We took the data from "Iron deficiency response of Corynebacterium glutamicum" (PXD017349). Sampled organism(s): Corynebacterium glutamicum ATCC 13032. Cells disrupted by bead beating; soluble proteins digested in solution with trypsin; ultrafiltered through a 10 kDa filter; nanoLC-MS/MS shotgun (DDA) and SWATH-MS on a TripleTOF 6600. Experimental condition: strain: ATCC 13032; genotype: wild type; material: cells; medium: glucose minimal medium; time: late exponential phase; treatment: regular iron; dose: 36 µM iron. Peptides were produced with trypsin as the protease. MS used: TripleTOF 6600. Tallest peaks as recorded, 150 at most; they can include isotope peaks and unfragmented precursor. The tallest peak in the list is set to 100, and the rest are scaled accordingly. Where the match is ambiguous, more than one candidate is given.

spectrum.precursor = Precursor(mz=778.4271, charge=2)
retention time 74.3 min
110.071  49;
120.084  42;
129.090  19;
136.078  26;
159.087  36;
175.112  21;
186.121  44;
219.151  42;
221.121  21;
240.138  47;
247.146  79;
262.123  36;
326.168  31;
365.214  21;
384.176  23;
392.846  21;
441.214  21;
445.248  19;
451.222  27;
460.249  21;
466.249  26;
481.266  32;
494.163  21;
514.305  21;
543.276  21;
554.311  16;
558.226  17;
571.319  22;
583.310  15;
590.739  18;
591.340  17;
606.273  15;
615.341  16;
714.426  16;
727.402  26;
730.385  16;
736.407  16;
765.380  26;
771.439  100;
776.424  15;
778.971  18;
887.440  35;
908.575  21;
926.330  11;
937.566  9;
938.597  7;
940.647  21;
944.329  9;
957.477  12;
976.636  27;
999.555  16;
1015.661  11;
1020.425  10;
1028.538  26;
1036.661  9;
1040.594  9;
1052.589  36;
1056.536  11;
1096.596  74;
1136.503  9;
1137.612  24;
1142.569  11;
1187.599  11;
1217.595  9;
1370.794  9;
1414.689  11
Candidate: VFNVPIDGVTPELR [confident]
Monoisotopic mass: 1554.8406 Da
Precursor error: -0.6 ppm
Matched intensity: 28%
Bond coverage: 7 of 13
Organism: Corynebacterium glutamicum
Precursor neutral mass: 1554.840 Da
Assigned peaks:
| m/z | ion |
|---|---|
| 120.084 | Imm-F |
| 219.151 | a2+ |
| 247.146 | b2+ |
| 460.249 | b4+ |
| 514.305 | y4+ |
| 583.310 | PIDGVT internal |
| 615.341 | y5+ |
| 714.426 | y6+ |
| 771.439 | y7+ |
| 999.555 | y9+ |
| 1096.596 | y10+ |